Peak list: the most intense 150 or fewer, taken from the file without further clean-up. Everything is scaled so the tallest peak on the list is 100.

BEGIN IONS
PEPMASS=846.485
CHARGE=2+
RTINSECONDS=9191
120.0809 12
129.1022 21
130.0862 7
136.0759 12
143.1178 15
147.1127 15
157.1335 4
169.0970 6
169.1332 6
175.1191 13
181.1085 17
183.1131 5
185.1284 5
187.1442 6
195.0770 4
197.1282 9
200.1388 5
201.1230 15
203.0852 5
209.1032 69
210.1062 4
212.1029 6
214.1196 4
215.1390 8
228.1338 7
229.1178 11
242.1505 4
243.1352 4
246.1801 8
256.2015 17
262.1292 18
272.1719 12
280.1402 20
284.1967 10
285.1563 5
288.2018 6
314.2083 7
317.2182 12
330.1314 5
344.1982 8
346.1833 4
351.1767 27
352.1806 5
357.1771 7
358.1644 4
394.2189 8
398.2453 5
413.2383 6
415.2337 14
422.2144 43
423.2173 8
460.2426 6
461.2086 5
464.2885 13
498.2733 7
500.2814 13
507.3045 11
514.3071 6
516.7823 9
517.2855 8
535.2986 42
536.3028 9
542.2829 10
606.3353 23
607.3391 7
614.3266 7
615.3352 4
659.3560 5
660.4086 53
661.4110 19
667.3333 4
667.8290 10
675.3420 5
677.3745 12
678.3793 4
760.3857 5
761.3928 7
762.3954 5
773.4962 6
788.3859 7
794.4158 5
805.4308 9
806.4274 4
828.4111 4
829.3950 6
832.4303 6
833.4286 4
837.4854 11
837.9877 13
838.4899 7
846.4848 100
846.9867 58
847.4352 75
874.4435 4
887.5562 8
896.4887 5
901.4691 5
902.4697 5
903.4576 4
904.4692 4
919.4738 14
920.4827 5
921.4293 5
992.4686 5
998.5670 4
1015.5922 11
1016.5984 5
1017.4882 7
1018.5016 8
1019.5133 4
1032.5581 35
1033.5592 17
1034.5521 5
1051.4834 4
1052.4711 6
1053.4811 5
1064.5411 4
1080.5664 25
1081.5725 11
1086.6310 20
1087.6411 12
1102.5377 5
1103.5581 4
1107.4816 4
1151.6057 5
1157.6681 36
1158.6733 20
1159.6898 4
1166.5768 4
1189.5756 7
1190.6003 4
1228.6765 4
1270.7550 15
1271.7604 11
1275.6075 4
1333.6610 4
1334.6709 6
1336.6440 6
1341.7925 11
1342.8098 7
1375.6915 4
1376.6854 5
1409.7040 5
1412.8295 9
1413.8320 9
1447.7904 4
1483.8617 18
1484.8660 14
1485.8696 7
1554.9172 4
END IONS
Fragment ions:
120.08 immonium F
129.10 y1-H2O+
130.09 y1-NH3+
147.11 y1+
157.13 AI-CO internal
169.13 PV-CO internal
181.11 a2+
185.13 AI internal
197.13 PV internal
200.14 NI-CO internal
209.10 b2+
210.11 b2+ M+1
214.12 AAA internal
228.13 NI internal
246.18 y2+
262.13 b3-H2O+
280.14 b3+
285.16 AAAA internal
317.22 y3+
344.20 PVF internal
351.18 b4+
352.18 b4+ M+1
394.22 a5+
415.23 PVFA internal
422.21 b5+
423.22 b5+ M+1
460.24 b10++
464.29 y4+
507.30 a6+
516.78 b11++
517.29 b11++ M+1
535.30 b6+
536.30 b6+ M+1
606.34 b7+
607.34 b7+ M+1
659.36 b8-H2O+
660.41 y6+
661.41 y6+ M+1
677.37 b8+
678.38 b8+ M+1
773.50 y7+
805.43 b9+
806.43 b9+ M+1
837.49 parent-H2O++
837.99 parent-H2O++ M+1
838.49 parent-H2O++ M+2
846.48 parent++
846.99 parent++ M+1
901.47 b10-H2O+
919.47 b10+
920.48 b10+ M+1
998.57 y9-NH3+
1015.59 y9+
1016.60 y9+ M+1
1032.56 b11+
1033.56 b11+ M+1
1086.63 y10+
1087.64 y10+ M+1
1157.67 y11+
1158.67 y11+ M+1
1228.68 b13+
1270.76 y12+
1271.76 y12+ M+1
1341.79 y13+
1412.83 y14+
1413.83 y14+ M+1
1483.86 y15+
1484.87 y15+ M+1
1485.87 y15+ M+2
Top hit: HAAAAIAAQNIPVFAVK - almost certain
Chemical formula: C78H126N22O20 | Neutral mass: 1690.955 Da

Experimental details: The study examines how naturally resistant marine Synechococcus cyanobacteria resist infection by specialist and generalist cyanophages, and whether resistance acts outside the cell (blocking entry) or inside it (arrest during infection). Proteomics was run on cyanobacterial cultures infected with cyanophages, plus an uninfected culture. Sample conditions: organism: Synechococcus; treatment: cyanophage infection. Protein digestion was performed with trypsin. Fragmentation was carried out by HCD, with Q Exactive as the instrument.